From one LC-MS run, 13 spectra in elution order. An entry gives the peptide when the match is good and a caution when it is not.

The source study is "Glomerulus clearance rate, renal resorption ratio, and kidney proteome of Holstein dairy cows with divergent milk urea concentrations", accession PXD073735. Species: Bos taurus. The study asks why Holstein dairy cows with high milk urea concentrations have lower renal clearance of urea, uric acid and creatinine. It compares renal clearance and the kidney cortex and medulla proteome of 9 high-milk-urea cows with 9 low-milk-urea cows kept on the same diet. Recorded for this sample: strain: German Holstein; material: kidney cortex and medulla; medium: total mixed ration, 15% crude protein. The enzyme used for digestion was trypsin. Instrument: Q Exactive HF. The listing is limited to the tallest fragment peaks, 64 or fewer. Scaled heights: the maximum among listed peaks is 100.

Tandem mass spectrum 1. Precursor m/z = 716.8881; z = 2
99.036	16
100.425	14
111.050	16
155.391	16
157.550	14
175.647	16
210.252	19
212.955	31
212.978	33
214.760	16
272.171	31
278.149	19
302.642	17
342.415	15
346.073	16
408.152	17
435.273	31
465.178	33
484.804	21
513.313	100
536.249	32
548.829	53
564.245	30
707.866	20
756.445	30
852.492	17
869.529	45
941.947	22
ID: KGC[Trioxidation]AGVITLNRPR 45%
Measured neutral mass: 1431.762 Da
Peak identities: 272.17 = y2, 756.45 = y6, 869.53 = y7, 435.27 = y7 2+, 484.80 = y8 2+, 513.31 = y9 2+, 548.83 = y10 2+, 408.15 = b4, 465.18 = b5, 564.25 = b6, 852.49 = y7-NH3, 536.25 = a6

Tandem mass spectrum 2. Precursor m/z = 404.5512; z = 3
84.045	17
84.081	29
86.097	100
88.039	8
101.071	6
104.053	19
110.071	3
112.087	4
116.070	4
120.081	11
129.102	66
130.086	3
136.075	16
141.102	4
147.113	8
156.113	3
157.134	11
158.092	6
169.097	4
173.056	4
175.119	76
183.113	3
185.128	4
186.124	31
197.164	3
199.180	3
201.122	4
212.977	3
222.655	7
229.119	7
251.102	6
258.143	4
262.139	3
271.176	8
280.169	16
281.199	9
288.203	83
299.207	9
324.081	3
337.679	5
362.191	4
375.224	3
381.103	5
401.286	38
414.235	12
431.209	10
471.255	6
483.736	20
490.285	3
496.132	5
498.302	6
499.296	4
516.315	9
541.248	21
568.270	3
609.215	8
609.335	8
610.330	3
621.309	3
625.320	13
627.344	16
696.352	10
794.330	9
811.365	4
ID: GKLDGNQ[Ammonia-loss]DLIR 65%; else GKLDGN[Ammonia-loss]QDLIR 10%
Positional isomers that this scan does not fully resolve.
Measured neutral mass: 1210.632 Da
Peak identities, assuming the first: 175.12 = y1, 288.20 = y2, 401.29 = y3, 516.32 = y4, 627.34 = y5, 186.12 = b2, 299.21 = b3, 414.24 = b4, 471.26 = b5, 811.37 = b8, 158.09 = y1-NH3, 271.18 = y2-NH3, 498.30 = y4-H2O, 609.34 = y5-H2O, 362.19 = y6-H2O 2+, 169.10 = b2-NH3, 281.20 = b3-H2O, 141.10 = b3-H2O 2+, 568.27 = b6-NH3, 794.33 = b8-NH3, 173.06 = DG internal, 201.12 = LD-CO internal, 229.12 = LD internal, 84.08 = imm(K-NH3), 86.10 = imm(L/I), 88.04 = imm(D), 112.09 = imm(R-NH3)

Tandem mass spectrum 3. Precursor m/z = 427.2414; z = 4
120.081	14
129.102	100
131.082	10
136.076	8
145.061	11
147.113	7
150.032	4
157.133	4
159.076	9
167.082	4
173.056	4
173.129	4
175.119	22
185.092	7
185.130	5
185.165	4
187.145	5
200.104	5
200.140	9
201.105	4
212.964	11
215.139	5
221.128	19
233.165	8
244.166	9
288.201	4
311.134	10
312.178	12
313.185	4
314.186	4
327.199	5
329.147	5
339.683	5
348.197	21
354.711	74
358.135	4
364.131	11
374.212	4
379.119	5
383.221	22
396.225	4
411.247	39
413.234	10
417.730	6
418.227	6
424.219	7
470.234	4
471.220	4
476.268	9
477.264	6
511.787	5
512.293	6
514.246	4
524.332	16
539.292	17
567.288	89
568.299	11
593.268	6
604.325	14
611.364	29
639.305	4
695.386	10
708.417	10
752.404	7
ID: DGANIVIAAKTAQAHPK selected as M+1 80%
Measured neutral mass: 1704.936 Da (M+1 peak)
Peak identities: 147.11 = y1, 244.17 = y2, 752.40 = y7, 476.27 = y9 2+, 511.79 = y10 2+, 173.06 = b2, 358.14 = b4, 471.22 = b5, 129.10 = y1-H2O, 145.06 = a2, 512.29 = y10 2+ isotope

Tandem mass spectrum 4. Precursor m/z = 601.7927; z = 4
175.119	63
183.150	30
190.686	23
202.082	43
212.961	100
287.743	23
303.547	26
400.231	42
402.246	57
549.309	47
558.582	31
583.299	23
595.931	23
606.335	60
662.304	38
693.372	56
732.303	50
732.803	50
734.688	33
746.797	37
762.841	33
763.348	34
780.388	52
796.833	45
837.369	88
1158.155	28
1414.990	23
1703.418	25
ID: SNPSGTRPGHIM[Oxidation]TDGVSSGFLNR selected as M+1 80%; else SNPSGTRP[Oxidation]GHIMTDGVSSGFLNR selected as M+1 10%
Positional isomers that this scan does not fully resolve.
Taxon: Bos taurus
Measured neutral mass: 2403.142 Da (M+1 peak)
Peak identities, assuming the first: 175.12 = y1, 402.25 = y3, 549.31 = y4, 606.34 = y5, 693.37 = y6, 780.39 = y7, 734.69 = y21 3+, 202.08 = b2, 762.84 = b15 2+, 837.37 = b9-NH3, 763.35 = b15 2+ isotope

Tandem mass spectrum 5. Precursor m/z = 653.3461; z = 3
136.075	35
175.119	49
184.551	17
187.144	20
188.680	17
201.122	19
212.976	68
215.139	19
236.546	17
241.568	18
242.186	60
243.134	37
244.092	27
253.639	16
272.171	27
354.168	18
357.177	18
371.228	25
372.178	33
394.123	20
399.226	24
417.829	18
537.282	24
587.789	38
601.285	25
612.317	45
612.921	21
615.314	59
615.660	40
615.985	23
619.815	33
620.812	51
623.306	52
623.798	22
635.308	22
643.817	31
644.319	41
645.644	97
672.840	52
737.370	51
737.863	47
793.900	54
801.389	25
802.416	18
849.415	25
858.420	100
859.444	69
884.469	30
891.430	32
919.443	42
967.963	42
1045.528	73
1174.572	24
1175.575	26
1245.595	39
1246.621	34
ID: LKELEVAEGEGGKAELER selected as M+1 90%
Explained intensity: 41%
Bonds covered: 9 of 17
Taxon: Bos taurus
Measured neutral mass: 1957.016 Da (M+1 peak)
Peak identities: 175.12 = y1, 1045.53 = y10, 1174.57 = y11, 587.79 = y11 2+, 1245.60 = y12, 623.31 = y12 2+, 672.84 = y13 2+, 737.37 = y14 2+, 793.90 = y15 2+, 858.42 = y16 2+, 615.31 = y17 3+, 242.19 = b2, 371.23 = b3, 849.42 = y16-H2O 2+, 244.09 = GEG internal, 354.17 = ELE-H2O internal, 357.18 = VAEG internal, 372.18 = ELE internal, 1175.58 = y11 isotope

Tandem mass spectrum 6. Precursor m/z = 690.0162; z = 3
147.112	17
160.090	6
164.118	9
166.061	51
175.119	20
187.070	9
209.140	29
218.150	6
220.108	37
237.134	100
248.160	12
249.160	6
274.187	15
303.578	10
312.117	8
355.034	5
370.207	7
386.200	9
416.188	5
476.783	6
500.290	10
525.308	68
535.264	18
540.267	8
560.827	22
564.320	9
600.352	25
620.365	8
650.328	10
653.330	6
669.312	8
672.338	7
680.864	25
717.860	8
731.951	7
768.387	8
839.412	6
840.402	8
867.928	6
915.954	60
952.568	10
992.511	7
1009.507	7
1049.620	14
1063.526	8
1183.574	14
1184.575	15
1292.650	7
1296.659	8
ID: VHPNSVHIC[Propionamide]AVAVEYETK selected as M+1 99%
Explained intensity: 43%
Bonds covered: 11 of 17
Taxon: Bos taurus
Measured neutral mass: 2067.027 Da (M+1 peak)
Peak identities: 147.11 = y1, 248.16 = y2, 540.27 = y4, 669.31 = y5, 768.39 = y6, 839.41 = y7, 1009.51 = y9, 1183.57 = y10, 1296.66 = y11, 915.95 = y16 2+, 237.13 = b2, 535.26 = b5, 386.20 = b7 2+, 650.33 = b12 2+, 992.51 = y9-NH3, 209.14 = a2, 1184.58 = y10 isotope

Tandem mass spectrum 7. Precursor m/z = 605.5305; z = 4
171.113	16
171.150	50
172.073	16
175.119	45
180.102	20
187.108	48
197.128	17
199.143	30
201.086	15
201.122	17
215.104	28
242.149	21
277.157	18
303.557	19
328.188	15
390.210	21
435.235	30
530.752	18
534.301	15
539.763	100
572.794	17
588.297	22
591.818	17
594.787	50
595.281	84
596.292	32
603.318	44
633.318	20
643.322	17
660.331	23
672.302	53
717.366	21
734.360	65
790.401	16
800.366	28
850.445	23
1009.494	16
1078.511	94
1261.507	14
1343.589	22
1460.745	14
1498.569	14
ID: NGGETSEM[Oxidation]YLIQPEDSSKPYR selected as M+2 85%
Explained intensity: 36%
Bonds covered: 5 of 20
Taxon: Bos taurus
Measured neutral mass: 2418.093 Da (M+2 peak)
Peak identities: 175.12 = y1, 435.24 = y3, 1078.51 = y9, 539.76 = y9 2+, 660.33 = y11 2+, 172.07 = b2, 530.75 = y9-H2O 2+, 594.79 = y10-H2O 2+, 595.28 = y10-NH3 2+

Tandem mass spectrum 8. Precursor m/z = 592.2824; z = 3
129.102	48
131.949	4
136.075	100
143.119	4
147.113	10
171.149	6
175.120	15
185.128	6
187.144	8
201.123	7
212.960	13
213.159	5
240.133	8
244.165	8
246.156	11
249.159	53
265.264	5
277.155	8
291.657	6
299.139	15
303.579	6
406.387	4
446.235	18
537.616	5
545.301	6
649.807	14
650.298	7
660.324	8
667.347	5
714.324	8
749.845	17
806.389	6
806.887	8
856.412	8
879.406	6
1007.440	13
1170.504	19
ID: YLAEKYEW[Dioxidation]DVAEAR 90%
Explained intensity: 62%
Bonds covered: 11 of 13
Taxon: Bos taurus
Measured neutral mass: 1773.825 Da
Peak identities: 175.12 = y1, 246.16 = y2, 446.24 = y4, 545.30 = y5, 660.32 = y6, 1007.44 = y8, 1170.50 = y9, 649.81 = y10 2+, 714.32 = y11 2+, 749.85 = y12 2+, 806.39 = y13 2+, 277.16 = b2, 249.16 = a2, 185.13 = LA internal, 136.08 = imm(Y), 806.89 = y13 2+ isotope

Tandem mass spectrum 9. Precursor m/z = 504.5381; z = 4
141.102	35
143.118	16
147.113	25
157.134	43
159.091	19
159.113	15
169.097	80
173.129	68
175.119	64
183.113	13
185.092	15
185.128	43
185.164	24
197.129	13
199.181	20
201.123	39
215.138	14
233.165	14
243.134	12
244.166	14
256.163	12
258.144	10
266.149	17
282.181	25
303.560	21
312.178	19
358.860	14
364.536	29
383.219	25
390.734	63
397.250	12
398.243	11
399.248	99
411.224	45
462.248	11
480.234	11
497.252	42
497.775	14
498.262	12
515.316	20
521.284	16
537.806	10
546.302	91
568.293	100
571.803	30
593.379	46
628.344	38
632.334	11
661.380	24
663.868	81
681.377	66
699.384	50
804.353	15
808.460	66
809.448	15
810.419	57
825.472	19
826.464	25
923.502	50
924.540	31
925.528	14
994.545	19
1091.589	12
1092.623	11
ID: KISSVQS[Dehydrated]IVPALEIANAHR 70%; else KIS[Dehydrated]SVQSIVPALEIANAHR 5%; else KISS[Dehydrated]VQSIVPALEIANAHR 5%
Positional isomers that this scan does not fully resolve.
Taxon: Bos taurus
Measured neutral mass: 2014.123 Da
Peak identities, assuming the first: 175.12 = y1, 312.18 = y2, 383.22 = y3, 497.25 = y4, 568.29 = y5, 681.38 = y6, 810.42 = y7, 923.50 = y8, 462.25 = y8 2+, 994.55 = y9, 497.78 = y9 2+, 1091.59 = y10, 546.30 = y10 2+, 364.54 = y10 3+, 515.32 = b5, 825.47 = b8, 924.54 = b9, 1092.62 = b11, 480.23 = y4-NH3, 398.24 = b4-H2O, 808.46 = b8-NH3, 282.18 = S[Dehydrated]IV internal, 411.22 = PALE internal

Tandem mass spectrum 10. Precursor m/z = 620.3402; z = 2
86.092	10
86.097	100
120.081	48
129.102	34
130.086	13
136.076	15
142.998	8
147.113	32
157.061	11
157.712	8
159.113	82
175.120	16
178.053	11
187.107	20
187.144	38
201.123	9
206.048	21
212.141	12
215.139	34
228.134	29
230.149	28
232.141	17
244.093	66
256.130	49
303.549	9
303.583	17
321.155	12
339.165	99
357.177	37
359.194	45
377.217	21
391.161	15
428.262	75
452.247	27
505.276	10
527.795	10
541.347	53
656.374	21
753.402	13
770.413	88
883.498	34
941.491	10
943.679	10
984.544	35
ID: [Formyl]-QVTINDLPVGR 90%
Explained intensity: 57%
Bonds covered: 9 of 10
Taxon: Bos taurus
Measured neutral mass: 1238.666 Da
Peak identities: 175.12 = y1, 232.14 = y2, 428.26 = y4, 541.35 = y5, 656.37 = y6, 770.41 = y7, 883.50 = y8, 984.54 = y9, 157.06 = b1, 256.13 = b2, 357.18 = b3, 339.17 = b3-H2O, 452.25 = b4-H2O, 228.13 = a2, 187.14 = TI-CO internal, 201.12 = VT internal, 215.14 = TI internal, 86.10 = imm(L/I)

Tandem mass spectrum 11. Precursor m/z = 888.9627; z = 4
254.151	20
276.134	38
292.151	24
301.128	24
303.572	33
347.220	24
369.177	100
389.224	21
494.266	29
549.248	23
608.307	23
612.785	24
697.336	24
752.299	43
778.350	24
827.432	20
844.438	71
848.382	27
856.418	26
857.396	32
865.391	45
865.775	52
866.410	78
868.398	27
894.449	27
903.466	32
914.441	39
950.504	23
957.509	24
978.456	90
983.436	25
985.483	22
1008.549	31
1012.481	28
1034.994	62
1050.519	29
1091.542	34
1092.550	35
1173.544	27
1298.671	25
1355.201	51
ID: WNTEDKVSHVSTGGGASLELLEGKVLPGVDALSSV selected as M+1 90%
Explained intensity: 44%
Bonds covered: 10 of 34
Taxon: Bos taurus
Measured neutral mass: 3551.822 Da (M+1 peak)
Peak identities: 292.15 = y3, 844.44 = y9, 957.51 = y10, 301.13 = b2, 549.25 = b9 2+, 778.35 = b15 2+, 857.40 = b17 2+, 978.46 = b19 2+, 1034.99 = b20 2+, 1091.54 = b21 2+, 865.78 = b25 3+, 903.47 = b26 3+, 848.38 = b17-H2O 2+, 254.15 = PGV internal, 369.18 = PGVD internal

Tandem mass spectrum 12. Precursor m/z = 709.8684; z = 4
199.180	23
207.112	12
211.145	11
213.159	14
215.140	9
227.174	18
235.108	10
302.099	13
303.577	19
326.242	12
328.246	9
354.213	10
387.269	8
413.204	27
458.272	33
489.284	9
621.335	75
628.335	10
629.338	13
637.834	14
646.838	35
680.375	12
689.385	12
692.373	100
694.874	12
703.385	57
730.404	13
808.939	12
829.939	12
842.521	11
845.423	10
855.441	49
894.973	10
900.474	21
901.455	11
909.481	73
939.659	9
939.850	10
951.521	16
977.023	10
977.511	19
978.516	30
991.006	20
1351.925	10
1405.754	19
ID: EVEGRPGLHLFGLPLSDYYAYSPVR selected as M+1 90%
Explained intensity: 61%
Bonds covered: 7 of 24
Taxon: Bos taurus
Measured neutral mass: 2835.444 Da (M+1 peak)
Peak identities: 458.27 = y4, 621.34 = y5, 692.37 = y6, 855.44 = y7, 646.84 = b12 2+, 1405.75 = b13, 703.39 = b13 2+, 909.48 = b17 2+, 991.01 = b18 2+, 354.21 = y3-NH3, 637.83 = b12-H2O 2+, 694.87 = b13-NH3 2+, 900.47 = b17-H2O 2+, 207.11 = YA-CO internal, 211.15 = LP internal, 235.11 = YA internal, 413.20 = PLSD internal

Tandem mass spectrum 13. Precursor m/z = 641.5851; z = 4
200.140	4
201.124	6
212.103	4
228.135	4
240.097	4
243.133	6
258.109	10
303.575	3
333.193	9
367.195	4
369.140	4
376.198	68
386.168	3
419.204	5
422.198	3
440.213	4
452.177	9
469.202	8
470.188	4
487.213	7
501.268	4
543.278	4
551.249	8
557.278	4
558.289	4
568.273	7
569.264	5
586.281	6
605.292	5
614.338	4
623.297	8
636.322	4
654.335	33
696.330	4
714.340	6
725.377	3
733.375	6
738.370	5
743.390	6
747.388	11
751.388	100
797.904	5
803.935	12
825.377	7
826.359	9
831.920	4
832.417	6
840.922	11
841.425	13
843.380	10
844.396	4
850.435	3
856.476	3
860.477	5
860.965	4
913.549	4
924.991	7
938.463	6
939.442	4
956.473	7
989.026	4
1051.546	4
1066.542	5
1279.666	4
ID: QGAETVQELLEVAKDSIPPSHWK selected as M+1 99%
Explained intensity: 82%
Bonds covered: 12 of 22
Taxon: Bos taurus
Measured neutral mass: 2562.311 Da (M+1 peak)
Peak identities: 333.19 = y2, 557.28 = y4, 654.34 = y5, 751.39 = y6, 376.20 = y6 2+, 1066.54 = y9, 747.39 = y13 2+, 803.94 = y14 2+, 860.48 = y15 2+, 924.99 = y16 2+, 989.03 = y17 2+, 386.17 = b4, 487.21 = b5, 586.28 = b6, 714.34 = b7, 843.38 = b8, 956.47 = b9, 636.32 = y5-H2O, 733.38 = y6-H2O, 367.20 = y6-H2O 2+, 240.10 = b3-NH3, 369.14 = b4-NH3, 469.20 = b5-H2O, 470.19 = b5-NH3, 568.27 = b6-H2O, 569.26 = b6-NH3, 696.33 = b7-H2O, 825.38 = b8-H2O, 826.36 = b8-NH3, 938.46 = b9-H2O, 939.44 = b9-NH3, 1051.55 = b10-H2O, 1279.67 = b12-H2O, 797.90 = b15-NH3 2+, 840.92 = b16-H2O 2+, 841.43 = b16-NH3 2+, 558.29 = a6, 200.14 = AK internal, 201.12 = TV internal, 228.14 = VQ internal, 243.13 = EL internal, 258.11 = QE internal, 419.20 = PPSH internal